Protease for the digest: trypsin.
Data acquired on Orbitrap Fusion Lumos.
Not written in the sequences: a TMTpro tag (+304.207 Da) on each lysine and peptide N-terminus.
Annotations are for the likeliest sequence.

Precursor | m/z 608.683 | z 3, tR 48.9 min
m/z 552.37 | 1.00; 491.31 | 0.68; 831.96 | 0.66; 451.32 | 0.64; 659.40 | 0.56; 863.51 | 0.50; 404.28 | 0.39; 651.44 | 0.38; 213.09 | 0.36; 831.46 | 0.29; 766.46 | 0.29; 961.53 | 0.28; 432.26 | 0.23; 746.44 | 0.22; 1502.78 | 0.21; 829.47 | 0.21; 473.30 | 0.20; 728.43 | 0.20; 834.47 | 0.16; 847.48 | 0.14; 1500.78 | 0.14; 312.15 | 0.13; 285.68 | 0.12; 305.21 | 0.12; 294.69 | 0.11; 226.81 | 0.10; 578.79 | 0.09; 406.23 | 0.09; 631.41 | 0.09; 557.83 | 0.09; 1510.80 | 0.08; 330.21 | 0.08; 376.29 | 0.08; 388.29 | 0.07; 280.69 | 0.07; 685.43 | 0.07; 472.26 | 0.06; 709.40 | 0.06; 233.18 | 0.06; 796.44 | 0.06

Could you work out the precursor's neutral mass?
Subtract 1.00728 from the m/z and multiply the result by 3: 1823.027 Da.

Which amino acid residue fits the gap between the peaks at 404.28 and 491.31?
For a gap of 87.03, the match is serine (S), with residue mass 87.03.

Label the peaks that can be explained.
552.37: y2
491.31: b2
451.32: y1
659.40: b4
863.51: y5
404.28: b1
651.44: y3
213.09: int PD
766.46: y4
961.53: b7
432.26: y5^2
746.44: b5
829.47: b6-18
473.30: b2-18
728.43: b5-18
847.48: b6
312.15: int PDV
305.21: tag ion
631.41: a4
376.29: a1

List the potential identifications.
VSPASTNPDVTK [almost certain, 99%]

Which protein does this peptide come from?
Branched-chain amino acid ABC transporter, amino acid-binding protein (Bd3385, Q6MHZ9), residues 120 to 131.

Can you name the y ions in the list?
y1, y2, y3, y4 and y5.

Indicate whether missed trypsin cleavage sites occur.
None were missed.